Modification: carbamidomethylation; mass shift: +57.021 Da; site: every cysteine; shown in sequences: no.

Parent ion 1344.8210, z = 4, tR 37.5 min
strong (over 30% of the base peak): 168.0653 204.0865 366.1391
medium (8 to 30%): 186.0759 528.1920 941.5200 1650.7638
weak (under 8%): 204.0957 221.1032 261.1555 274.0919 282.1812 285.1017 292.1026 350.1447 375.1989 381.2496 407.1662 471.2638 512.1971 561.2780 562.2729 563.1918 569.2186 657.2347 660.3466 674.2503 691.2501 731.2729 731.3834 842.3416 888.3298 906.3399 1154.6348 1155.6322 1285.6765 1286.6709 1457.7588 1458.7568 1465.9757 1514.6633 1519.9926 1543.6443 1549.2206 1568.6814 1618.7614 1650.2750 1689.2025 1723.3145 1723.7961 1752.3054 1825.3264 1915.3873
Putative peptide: unknown

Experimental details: The digest was prepared with trypsin. The peptide ions were fragmented by HCD.